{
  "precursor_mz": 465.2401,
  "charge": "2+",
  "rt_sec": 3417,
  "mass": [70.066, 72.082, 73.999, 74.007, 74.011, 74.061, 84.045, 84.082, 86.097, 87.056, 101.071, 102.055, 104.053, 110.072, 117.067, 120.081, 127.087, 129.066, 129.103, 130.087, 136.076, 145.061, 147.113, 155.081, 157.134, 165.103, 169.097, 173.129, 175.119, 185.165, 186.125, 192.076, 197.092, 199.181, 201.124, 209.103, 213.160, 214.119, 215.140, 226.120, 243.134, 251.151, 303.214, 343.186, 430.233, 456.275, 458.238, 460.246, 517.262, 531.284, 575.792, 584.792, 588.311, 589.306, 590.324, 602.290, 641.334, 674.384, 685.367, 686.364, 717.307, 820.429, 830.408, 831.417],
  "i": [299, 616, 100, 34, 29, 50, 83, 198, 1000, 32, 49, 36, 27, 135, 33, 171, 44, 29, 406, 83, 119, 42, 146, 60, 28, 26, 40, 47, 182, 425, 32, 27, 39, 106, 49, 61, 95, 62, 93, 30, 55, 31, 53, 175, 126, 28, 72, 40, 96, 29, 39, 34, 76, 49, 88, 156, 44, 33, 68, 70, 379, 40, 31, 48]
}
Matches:
- VIDGSPADR [98%]
PTMs: none; Chemical formula: C38H64N12O15; Precursor error: +4.6 ppm; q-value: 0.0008; Source protein: Membrane-associated guanylate kinase, WW and PDZ domain-containing protein 3 (Magi3, Q9EQJ9); Species: Mus musculus
Fragment matches:
70.066: Imm-P
72.082: Imm-V
86.097: Imm-L/I
117.067: internal GS-CO
145.061: internal GS
169.097: internal PA
175.119: y1
185.165: a2
213.160: b2
458.238: y4
602.290: y6
830.408: y8

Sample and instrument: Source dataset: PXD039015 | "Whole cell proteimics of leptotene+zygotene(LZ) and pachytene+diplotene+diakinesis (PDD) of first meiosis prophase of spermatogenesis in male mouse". The sample material stems from Mus musculus. Proteins were proteolysed with trypsin. Tandem mass spectra were obtained on Q Exactive Plus by means of HCD fragmentation.